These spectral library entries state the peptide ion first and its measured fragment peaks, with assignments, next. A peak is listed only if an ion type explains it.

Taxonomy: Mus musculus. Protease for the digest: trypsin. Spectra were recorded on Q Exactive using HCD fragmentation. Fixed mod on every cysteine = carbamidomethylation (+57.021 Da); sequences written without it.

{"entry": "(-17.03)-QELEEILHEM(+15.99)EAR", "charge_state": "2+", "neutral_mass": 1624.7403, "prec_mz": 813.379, "mass": [175.12, 215.14, 241.08, 243.13, 246.16, 259.09, 326.17, 354.17, 362.67, 372.18, 375.20, 394.67, 419.22, 451.21, 455.21, 458.23, 483.21, 522.23, 587.28, 594.24, 612.25, 651.28, 693.34, 724.34, 781.38, 788.34, 837.42, 901.42, 950.50, 1014.50, 1079.55, 1104.52, 1143.55, 1208.59, 1380.60], "height": [23, 11, 15, 55, 53, 62, 27, 100, 16, 57, 17, 24, 11, 8, 10, 23, 64, 12, 33, 8, 72, 31, 6, 92, 73, 75, 81, 63, 27, 12, 18, 7, 15, 10, 8], "label": ["y1", "int. EL-CO", "b2", "int. EL", "y2", "int. EE", "a3", "b3", "y6-CH4SO²⁺", "int. ELE", "y3", "y6²⁺", "y7-CH4SO²⁺", "y7²⁺", "a4", "y4-CH4SO", "b4", "y4", "y5-CH4SO", "b5-H2O", "b5", "y5", "y11²⁺", "y6-CH4SO", "parent-CH4SO²⁺", "y6", "y7-CH4SO", "y7", "y8-CH4SO", "y8", "y9-CH4SO", "b9", "y9", "y10-CH4SO", "b11"]}
Match confidence: high